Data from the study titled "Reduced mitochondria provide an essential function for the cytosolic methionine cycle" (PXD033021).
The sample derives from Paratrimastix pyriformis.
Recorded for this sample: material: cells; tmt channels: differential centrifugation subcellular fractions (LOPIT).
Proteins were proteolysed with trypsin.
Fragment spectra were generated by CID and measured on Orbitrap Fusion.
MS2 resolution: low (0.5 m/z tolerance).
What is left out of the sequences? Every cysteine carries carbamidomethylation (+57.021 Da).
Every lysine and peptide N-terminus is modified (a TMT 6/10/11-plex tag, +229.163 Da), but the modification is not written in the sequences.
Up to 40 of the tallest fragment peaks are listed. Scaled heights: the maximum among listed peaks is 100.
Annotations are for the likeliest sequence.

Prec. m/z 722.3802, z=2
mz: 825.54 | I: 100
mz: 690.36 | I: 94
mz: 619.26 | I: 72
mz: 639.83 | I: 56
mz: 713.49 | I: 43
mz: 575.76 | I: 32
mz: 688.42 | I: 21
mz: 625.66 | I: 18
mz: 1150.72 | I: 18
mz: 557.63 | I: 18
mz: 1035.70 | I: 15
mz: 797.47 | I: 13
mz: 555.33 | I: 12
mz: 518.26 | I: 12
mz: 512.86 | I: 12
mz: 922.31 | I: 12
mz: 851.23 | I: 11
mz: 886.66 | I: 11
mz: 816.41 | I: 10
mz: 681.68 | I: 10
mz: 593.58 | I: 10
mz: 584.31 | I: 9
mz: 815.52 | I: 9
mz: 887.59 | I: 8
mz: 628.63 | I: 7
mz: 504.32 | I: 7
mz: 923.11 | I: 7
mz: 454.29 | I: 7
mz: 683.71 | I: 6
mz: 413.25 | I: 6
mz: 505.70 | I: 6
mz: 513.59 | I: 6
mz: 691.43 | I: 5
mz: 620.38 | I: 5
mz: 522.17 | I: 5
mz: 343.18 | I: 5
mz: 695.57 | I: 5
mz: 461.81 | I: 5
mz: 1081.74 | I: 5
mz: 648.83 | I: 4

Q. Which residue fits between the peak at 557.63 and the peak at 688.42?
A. The match is methionine (M): gap 130.79, residue mass 131.04.

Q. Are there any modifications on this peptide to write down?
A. Yes. The peptide carries the following: oxidation on M10.

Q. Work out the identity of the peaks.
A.
ion	m/z
b5	825.54
y5	619.26
b9^2	639.83
precursor-H2O^2	713.49
b8^2	575.76
b4	688.42
b8	1150.72
b3	557.63
b7	1035.70
a5	797.47
y4-H2O	504.32
y5 iso1	620.38
y4	522.17
b1	343.18
b6^2	461.81

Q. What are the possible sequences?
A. LLTMHPLDQM[Oxidation] - 99%